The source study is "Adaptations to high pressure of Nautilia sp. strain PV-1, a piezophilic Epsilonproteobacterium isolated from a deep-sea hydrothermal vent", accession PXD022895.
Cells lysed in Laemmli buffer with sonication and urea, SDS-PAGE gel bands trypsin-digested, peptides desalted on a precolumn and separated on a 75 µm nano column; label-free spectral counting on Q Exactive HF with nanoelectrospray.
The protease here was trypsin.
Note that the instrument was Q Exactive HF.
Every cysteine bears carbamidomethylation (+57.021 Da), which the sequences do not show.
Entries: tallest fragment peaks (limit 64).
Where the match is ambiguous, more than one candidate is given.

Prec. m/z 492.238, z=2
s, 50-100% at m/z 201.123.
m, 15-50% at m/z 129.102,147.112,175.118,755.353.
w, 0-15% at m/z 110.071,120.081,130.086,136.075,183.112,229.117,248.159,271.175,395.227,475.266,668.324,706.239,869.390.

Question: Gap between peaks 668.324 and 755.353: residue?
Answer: The observed gap, 87.029, agrees with the residue mass of serine (S), 87.032.

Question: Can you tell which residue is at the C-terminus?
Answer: Lysine (K).

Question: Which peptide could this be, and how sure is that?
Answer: DISSGEFTK - almost certain

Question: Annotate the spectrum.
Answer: y1 = 147.112; y2 = 248.159; y3 = 395.227; y6 = 668.324; y7 = 755.353; b2 = 229.117; y1-H2O = 129.102; y1-NH3 = 130.086; a2 = 201.123; immonium F = 120.081

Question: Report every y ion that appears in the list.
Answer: y1, y2, y3, y6 and y7.